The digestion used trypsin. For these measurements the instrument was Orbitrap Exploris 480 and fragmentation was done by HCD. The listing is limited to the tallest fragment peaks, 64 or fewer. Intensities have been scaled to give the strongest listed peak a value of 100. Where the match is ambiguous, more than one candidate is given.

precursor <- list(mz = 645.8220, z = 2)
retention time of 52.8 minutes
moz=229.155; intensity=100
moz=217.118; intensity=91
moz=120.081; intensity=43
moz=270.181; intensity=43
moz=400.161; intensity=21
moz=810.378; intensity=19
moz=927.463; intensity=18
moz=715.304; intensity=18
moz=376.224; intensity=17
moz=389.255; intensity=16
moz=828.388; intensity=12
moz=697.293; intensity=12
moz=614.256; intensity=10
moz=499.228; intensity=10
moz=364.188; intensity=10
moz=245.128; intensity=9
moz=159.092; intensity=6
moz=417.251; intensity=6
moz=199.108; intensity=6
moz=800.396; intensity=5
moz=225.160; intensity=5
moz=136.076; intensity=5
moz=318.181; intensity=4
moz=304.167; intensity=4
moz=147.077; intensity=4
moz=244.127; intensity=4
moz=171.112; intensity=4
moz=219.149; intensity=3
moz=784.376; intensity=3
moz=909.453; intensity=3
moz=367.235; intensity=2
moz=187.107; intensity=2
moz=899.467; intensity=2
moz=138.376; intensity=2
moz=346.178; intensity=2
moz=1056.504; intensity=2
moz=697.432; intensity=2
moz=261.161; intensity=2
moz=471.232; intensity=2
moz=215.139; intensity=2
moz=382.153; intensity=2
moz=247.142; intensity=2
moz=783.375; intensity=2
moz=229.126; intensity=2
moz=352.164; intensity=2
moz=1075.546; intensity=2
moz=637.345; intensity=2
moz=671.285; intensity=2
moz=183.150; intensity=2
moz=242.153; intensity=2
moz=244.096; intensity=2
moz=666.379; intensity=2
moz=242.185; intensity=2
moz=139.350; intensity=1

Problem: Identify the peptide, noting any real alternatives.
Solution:
#1 DFHVDTIVFPT [0.99]

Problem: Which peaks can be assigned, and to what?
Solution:
  120.081 immonium F
  199.108 y2-H2O
  215.139 int TI
  217.118 y2
  219.149 int VF-CO
  245.128 int FP
  247.142 int VF
  346.178 y3-H2O
  352.164 int HVD
  364.188 y3
  382.153 b3-H2O
  400.161 b3
  471.232 a4
  499.228 b4
  614.256 b5
  697.293 b6-H2O
  715.304 b6
  800.396 a7
  810.378 b7-H2O
  828.388 b7
  899.467 a8
  909.453 b8-H2O
  927.463 b8
  1056.504 b9-H2O

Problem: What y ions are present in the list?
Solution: y2 and y3.

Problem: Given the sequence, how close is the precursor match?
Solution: m/z (calc) = 645.8219; error = +0.2 ppm.

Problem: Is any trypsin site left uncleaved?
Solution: No missed cleavages.